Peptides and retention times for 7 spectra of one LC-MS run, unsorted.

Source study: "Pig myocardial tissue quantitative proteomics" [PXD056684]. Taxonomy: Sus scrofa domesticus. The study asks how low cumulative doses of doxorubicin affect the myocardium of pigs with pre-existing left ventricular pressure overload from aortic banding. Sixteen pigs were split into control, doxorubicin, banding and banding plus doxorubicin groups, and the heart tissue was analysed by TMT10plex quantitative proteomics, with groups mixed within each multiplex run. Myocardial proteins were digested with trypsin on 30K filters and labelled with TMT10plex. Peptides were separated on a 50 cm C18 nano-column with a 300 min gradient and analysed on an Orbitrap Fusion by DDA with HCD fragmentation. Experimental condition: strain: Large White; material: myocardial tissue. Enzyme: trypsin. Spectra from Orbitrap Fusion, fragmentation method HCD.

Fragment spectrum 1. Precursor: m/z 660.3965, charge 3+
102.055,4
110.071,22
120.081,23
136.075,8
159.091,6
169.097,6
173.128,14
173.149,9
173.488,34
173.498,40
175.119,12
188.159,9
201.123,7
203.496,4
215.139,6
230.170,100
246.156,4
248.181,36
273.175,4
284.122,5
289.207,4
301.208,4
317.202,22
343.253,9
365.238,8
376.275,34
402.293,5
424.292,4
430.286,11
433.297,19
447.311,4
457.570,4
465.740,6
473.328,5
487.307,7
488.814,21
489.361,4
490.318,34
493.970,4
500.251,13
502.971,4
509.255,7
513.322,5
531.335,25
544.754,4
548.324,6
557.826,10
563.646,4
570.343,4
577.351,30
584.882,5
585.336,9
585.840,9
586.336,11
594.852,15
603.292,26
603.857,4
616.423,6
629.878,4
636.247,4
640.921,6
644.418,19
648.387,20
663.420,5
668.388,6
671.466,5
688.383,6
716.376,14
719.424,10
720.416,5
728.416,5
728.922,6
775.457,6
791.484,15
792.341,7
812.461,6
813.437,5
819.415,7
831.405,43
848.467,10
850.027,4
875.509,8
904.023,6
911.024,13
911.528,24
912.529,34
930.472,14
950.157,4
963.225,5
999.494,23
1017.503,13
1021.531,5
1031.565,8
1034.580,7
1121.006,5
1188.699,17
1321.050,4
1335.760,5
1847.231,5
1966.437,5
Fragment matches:
mz,ion
102.055,immonium E
120.081,immonium F
230.170,intact tag
289.207,a(1)
317.202,b(1)
376.275,y(1)
402.293,a(2)
424.292,y(3) 2+
430.286,b(2)
488.814,y(4) 2+
513.322,b(3)-H2O
531.335,b(3)
586.336,y(6)-NH3 2+
594.852,y(6) 2+
616.423,a(4)
644.418,b(4)
668.388,y(7) 2+
716.376,DENK(+229.16) internal
775.457,y(9) 2+
791.484,b(5)
1188.699,y(6)
1335.760,y(7)
Leading candidate: (+229.16)-SITLFPDENK(+229.16)K(+229.16) (95%)
RT (min): 101.2

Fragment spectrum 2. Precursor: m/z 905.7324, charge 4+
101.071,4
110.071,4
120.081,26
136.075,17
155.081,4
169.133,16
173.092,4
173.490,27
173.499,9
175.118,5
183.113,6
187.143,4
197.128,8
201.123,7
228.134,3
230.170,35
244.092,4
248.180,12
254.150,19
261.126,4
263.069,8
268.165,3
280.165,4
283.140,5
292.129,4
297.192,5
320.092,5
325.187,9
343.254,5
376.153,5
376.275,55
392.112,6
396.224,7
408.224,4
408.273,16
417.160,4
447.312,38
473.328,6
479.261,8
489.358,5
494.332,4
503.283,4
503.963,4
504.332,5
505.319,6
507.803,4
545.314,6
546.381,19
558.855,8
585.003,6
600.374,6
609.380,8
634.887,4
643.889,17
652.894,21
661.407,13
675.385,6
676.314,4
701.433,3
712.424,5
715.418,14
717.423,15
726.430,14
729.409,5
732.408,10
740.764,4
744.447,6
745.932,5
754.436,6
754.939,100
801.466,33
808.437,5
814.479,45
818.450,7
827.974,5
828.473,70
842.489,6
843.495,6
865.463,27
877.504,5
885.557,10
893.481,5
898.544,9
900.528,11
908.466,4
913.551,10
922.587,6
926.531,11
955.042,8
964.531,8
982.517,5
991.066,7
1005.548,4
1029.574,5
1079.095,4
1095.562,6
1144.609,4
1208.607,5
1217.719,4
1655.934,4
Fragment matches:
mz,ion
120.081,immonium F
155.081,AT-H2O internal
169.133,PV-CO internal
173.092,AT internal
183.113,SL-H2O internal
197.128,PV internal
201.123,SL internal
228.134,VGA internal
230.170,intact tag
254.150,PVG internal
261.126,LM(+15.99) internal
263.069,M(+15.99)D internal
292.129,SFG internal
320.092,GM(+15.99)D internal
325.187,PVGA internal
376.153,LM(+15.99)D internal
376.275,y(1)
392.112,M(+15.99)DE internal
396.224,PVGAA internal
408.273,b(3) 2+
447.312,y(2)
546.381,y(3)
558.855,b(6) 2+
600.374,b(7)-H2O 2+
609.380,b(7) 2+
643.889,b(8)-H2O 2+
652.894,b(8) 2+
661.407,y(4)
717.423,b(9)-H2O 2+
726.430,b(9) 2+
744.447,y(5)-CH4SO
745.932,b(10)-H2O 2+
754.939,b(10) 2+
801.466,y(6)-CH4SO
808.437,y(5)
828.473,b(11) 2+
865.463,y(6)
926.531,b(13) 2+
955.042,b(14) 2+
964.531,y(7)
1029.574,y(8)-CH4SO
1144.609,y(9)-CH4SO
1208.607,y(9)
1655.934,b(11)
Leading candidate: (+229.16)-K(+229.16)LDSLTTSFGFPVGAATLM(+15.99)DEVGM(+15.99)DVAK(+229.16) (98%)
RT (min): 234.1

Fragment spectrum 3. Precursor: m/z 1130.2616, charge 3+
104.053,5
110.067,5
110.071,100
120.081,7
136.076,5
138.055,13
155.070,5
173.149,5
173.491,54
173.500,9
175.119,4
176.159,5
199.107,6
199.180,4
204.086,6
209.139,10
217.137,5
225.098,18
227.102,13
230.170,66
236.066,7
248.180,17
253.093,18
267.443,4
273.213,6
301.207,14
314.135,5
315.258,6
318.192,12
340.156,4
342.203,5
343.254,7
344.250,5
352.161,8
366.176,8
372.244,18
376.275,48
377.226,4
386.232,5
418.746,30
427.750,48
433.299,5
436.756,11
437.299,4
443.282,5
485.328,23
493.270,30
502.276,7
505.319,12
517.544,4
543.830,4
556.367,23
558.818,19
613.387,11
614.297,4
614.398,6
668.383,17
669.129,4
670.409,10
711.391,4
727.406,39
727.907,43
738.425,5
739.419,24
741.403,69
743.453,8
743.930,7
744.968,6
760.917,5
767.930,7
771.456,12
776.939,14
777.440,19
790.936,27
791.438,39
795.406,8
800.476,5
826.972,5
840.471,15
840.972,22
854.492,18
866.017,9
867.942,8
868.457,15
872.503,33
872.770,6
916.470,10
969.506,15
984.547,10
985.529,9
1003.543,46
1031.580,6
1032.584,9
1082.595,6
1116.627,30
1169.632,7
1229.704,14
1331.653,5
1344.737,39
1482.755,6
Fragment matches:
mz,ion
104.053,immonium M
110.071,immonium H
136.076,immonium Y
199.107,PE-CO internal
225.098,DH-CO internal
227.102,PE internal
230.170,intact tag
253.093,DH internal
273.213,a(1)
301.207,b(1)
314.135,PES internal
342.203,IID internal
344.250,a(2)
352.161,DHV internal
366.176,IDH internal
372.244,b(2)
376.275,y(1)
485.328,b(3)
505.319,y(2)
556.367,b(4)
613.387,b(5)
668.383,y(3)
670.409,b(6)
739.419,y(4)
741.403,b(13) 2+
771.456,b(7)
790.936,b(14) 2+
791.438,b(14) 2+ M+1
840.471,b(15) 2+
840.972,b(15) 2+ M+1
854.492,b(8)-H2O
868.457,y(5)
872.503,b(8)
969.506,y(6)
985.529,b(9)-H2O
1003.543,b(9)
1082.595,y(7)
1116.627,b(10)
1169.632,y(8)
1229.704,b(11)
1344.737,b(12)
1482.755,y(11)
Leading candidate: (+229.16)-AALAGGTTMIIDHVVPEPESSLTEAYEK(+229.16) at M+1 (90%)
RT (min): 203.3

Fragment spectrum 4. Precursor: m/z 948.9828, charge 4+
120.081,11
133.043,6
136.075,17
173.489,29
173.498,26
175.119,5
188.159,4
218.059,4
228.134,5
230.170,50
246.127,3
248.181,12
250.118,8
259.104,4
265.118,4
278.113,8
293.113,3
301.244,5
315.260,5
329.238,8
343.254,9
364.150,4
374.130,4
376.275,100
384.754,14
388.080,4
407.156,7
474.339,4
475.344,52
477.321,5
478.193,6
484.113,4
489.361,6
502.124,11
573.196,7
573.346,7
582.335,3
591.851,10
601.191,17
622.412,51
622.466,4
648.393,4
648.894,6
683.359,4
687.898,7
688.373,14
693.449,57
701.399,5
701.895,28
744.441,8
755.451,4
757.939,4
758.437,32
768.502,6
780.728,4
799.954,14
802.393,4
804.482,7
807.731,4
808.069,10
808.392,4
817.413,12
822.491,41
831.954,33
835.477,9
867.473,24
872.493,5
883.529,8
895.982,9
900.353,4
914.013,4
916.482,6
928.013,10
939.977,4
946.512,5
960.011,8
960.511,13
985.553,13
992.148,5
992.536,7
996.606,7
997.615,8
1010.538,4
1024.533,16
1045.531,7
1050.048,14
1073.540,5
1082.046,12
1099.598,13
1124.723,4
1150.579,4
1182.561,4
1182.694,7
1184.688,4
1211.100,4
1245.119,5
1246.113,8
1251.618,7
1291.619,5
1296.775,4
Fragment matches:
mz,ion
120.081,immonium F
133.043,immonium C(cam)
136.075,immonium Y
218.059,GC(+57.02) internal
228.134,IN internal
230.170,intact tag
250.118,NY-CO internal
259.104,SNG internal
265.118,YE-CO internal
278.113,NY internal
293.113,YE internal
315.260,a(1)
343.254,b(1)
364.150,YEA internal
374.130,DSNG internal
376.275,y(1)
407.156,NYE internal
475.344,y(2)
478.193,NYEA internal
573.346,b(3)
622.412,y(3)
688.373,b(4)
693.449,y(4)
701.895,b(8) 2+
758.437,b(9) 2+
804.482,y(5)-H2O
817.413,b(5)
822.491,y(5)
831.954,b(10) 2+
867.473,b(11) 2+
895.982,b(12) 2+
916.482,b(6)
960.011,b(13) 2+
960.511,b(13) 2+ M+1
985.553,y(6)
1024.533,b(14) 2+
1045.531,b(7)
1073.540,b(15)-NH3 2+
1082.046,b(15) 2+
1099.598,y(7)
1211.100,b(18) 2+
Leading candidate: (+229.16)-LTEDEVEK(+229.16)LM(+15.99)AGQEDSNGC(+57.02)INYEAFVK(+229.16) (90%)
RT (min): 190.5

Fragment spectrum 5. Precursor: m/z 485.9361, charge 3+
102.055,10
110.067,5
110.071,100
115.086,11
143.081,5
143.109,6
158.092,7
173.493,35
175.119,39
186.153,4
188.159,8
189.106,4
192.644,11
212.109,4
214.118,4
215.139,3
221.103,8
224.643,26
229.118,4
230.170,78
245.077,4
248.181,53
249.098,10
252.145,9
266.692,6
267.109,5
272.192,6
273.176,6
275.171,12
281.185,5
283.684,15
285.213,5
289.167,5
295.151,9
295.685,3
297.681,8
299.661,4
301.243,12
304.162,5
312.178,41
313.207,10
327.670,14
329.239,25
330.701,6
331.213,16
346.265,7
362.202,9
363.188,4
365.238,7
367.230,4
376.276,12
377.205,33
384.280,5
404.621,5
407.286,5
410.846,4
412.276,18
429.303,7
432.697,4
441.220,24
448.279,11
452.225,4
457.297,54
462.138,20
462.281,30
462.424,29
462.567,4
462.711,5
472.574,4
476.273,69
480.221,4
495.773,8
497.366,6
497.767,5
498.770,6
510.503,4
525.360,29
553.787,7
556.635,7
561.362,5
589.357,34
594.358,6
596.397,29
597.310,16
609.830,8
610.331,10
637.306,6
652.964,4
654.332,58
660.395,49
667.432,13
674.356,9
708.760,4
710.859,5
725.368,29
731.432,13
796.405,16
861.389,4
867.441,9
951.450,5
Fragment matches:
mz,ion
102.055,immonium E
110.071,immonium H
115.086,AA-CO internal
143.081,AA internal
158.092,y(1)-NH3
175.119,y(1)
212.109,y(3)-H2O 2+
214.118,AAA internal
229.118,VE internal
230.170,intact tag
249.098,EH-H2O internal
267.109,EH internal
295.151,y(2)-NH3
312.178,y(2)
327.670,y(6) 2+
363.188,y(7) 2+
377.205,b(1)
412.276,b(2)-CH4SO
441.220,y(3)
448.279,a(2)
476.273,b(2)
525.360,b(3)-CH4SO
561.362,a(3)
589.357,b(3)
596.397,b(4)-CH4SO
597.310,y(5)
637.306,y(6)-NH3
654.332,y(6)
660.395,b(4)
667.432,b(5)-CH4SO
725.368,y(7)
731.432,b(5)
796.405,y(8)
867.441,y(9)
Leading candidate: (+229.16)-M(+15.99)VLAAAGGVEHR (99%)
RT (min): 35.1

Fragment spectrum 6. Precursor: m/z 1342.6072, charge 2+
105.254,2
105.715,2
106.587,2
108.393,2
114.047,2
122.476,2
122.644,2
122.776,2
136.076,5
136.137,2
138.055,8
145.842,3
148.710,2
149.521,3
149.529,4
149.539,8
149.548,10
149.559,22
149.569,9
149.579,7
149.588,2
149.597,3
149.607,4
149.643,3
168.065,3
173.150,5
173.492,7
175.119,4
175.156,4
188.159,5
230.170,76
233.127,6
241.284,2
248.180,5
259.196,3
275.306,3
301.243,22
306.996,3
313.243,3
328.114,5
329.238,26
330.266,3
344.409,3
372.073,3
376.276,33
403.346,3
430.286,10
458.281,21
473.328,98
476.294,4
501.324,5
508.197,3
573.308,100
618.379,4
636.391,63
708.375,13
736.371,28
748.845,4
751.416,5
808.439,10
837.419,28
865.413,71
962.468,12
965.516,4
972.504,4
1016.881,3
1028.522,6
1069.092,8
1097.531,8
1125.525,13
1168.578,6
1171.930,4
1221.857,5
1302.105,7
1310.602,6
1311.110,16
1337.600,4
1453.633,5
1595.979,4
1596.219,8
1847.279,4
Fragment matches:
mz,ion
136.076,immonium Y
230.170,intact tag
301.243,a(1)
328.114,PDD internal
329.238,b(1)
376.276,y(1)
430.286,a(2)
458.281,b(2)
473.328,y(2)
573.308,b(3)
618.379,y(3)-H2O
636.391,y(3)
708.375,a(4)
736.371,b(4)
751.416,y(4)
808.439,y(5)
837.419,a(5)
865.413,b(5)
962.468,b(6)
1028.522,y(7)
1097.531,a(7)
1125.525,b(7)
1168.578,y(9)-CH4SO
1310.602,precursor-CH4SO 2+
1311.110,precursor-CH4SO 2+ M+1
1337.600,b(9)
Leading candidate: (+229.16)-VEDYEPYPDDGM(+15.99)GYGDYPK(+229.16) (99%)
RT (min): 128.9

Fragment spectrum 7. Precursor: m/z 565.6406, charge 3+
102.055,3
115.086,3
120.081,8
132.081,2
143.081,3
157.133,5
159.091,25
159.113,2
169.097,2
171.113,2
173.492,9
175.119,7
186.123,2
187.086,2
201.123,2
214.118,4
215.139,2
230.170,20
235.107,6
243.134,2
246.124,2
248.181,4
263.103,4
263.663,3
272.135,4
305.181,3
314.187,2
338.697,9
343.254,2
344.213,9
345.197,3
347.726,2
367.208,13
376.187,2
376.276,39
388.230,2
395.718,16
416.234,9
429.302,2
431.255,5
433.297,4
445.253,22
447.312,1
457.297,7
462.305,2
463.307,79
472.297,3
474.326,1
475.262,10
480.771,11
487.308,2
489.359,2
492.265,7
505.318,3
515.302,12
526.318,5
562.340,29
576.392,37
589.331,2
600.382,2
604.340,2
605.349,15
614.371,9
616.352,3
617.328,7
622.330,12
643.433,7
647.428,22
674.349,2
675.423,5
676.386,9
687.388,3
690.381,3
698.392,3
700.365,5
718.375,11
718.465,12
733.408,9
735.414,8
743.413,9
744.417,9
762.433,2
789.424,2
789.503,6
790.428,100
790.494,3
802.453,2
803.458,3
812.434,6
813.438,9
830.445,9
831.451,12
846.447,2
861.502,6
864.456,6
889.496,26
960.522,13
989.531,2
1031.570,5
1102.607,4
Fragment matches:
mz,ion
102.055,immonium E
120.081,immonium F
175.119,y(1)
230.170,intact tag
272.135,y(2)-NH3
344.213,b(1)
388.230,y(3)
429.302,a(2)
457.297,b(2)
475.262,y(4)
589.331,a(3)
617.328,b(3)
622.330,y(5)
690.381,a(4)
700.365,b(4)-H2O
718.375,b(4)
735.414,y(6)
846.447,y(7)-H2O
864.456,y(7)
960.522,y(8)-NH3
Leading candidate: (+229.16)-NLC(+57.02)TLELFSVNR (99%)
Probably mixed in: (+229.16)-ADVVESWIGEK(+229.16) [z=3] - y(1) 376.276, b(2) 416.234, y(2) 505.318, b(3) 515.302, y(3) 562.340, b(4) 614.371, y(4) 675.423, b(5) 743.413, b(6) 830.445, y(5) 861.502
RT (min): 173.7